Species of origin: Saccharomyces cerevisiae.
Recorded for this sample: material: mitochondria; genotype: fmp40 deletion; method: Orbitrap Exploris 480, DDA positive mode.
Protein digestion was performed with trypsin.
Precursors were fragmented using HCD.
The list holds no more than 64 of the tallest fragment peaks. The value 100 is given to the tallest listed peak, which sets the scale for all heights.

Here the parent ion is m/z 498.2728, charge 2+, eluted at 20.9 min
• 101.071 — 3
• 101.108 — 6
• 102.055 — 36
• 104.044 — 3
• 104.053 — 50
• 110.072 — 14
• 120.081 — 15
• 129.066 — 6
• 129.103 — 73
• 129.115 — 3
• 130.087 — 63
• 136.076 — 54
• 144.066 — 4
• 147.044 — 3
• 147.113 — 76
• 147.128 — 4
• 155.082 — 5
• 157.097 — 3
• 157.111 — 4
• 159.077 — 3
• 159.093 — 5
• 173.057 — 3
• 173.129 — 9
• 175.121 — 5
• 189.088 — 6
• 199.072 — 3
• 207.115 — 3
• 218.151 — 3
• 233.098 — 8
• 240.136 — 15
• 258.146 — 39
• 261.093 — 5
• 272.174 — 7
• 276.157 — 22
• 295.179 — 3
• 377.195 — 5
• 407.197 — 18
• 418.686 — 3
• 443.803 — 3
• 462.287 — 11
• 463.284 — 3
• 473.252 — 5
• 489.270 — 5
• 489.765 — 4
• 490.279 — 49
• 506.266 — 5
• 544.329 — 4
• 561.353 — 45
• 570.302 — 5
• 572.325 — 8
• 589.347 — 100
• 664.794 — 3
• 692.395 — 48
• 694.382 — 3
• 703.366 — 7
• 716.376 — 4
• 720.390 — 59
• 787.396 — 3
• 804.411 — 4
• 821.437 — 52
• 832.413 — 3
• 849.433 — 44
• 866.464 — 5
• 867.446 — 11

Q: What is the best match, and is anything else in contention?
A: RGYLVMEK
How sure: 0.99

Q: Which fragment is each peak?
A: [(147.113, "y1"), (276.157, "y2"), (407.197, "y3"), (506.266, "y4"), (377.195, "b3"), (490.279, "b4"), (589.347, "b5"), (295.179, "b5^2"), (720.390, "b6"), (849.433, "b7"), (129.103, "y1-H2O"), (130.087, "y1-NH3"), (258.146, "y2-H2O"), (473.252, "b4-NH3"), (572.325, "b5-NH3"), (703.366, "b6-NH3"), (832.413, "b7-NH3"), (129.115, "a1"), (462.287, "a4"), (561.353, "a5"), (692.395, "a6"), (821.437, "a7"), (489.270, "precursor-H2O^2"), (233.098, "int. ME-CO"), (261.093, "int. ME"), (101.108, "immonium K"), (102.055, "immonium E"), (104.053, "immonium M"), (136.076, "immonium Y")]

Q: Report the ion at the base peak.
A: mz=589.347; ion=b5; description=the first 5 residues (RGYLV), charge 1+